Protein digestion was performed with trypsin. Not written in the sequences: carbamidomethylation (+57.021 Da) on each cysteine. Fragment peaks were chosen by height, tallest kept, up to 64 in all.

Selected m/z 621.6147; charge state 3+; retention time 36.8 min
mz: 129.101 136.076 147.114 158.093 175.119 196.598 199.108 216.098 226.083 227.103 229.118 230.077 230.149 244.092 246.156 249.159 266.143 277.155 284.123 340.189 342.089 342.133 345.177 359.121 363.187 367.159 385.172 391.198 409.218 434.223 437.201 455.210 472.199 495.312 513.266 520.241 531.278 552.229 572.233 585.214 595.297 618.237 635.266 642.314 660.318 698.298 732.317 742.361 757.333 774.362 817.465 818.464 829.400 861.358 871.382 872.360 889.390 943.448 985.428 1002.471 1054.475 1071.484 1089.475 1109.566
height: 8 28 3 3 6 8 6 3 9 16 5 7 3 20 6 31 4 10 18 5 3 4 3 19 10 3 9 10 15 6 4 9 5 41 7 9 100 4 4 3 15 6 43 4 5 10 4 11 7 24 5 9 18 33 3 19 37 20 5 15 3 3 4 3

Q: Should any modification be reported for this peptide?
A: Modifications to report: none.

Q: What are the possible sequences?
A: YLNEDPELDNEPADTK (0.99)

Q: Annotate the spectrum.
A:
y1-18: 129.101
immonium Y: 136.076
y1: 147.114
int(PE-28): 199.108
int(NE-28): 216.098
int(NE-18): 226.083
int(PE): 227.103
int(LD): 229.118
int(DN): 230.077
y2-18: 230.149
int(NE): 244.092
a2: 249.159
y5^2: 266.143
b2: 277.155
int(PAD): 284.123
int(PEL): 340.189
y3-18: 345.177
int(NED): 359.121
y3: 363.187
int(PADT): 385.172
b3: 391.198
y4: 434.223
int(DPEL): 455.210
y5-18: 513.266
b4: 520.241
y5: 531.278
b5-17: 618.237
b5: 635.266
y6-18: 642.314
y6: 660.318
int(PELDNE): 698.298
b6: 732.317
y7-17: 757.333
y7: 774.362
b7: 861.358
y8-18: 871.382
y8-17: 872.360
y8: 889.390
y9: 1002.471
b9: 1089.475

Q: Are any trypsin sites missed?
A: No site was missed.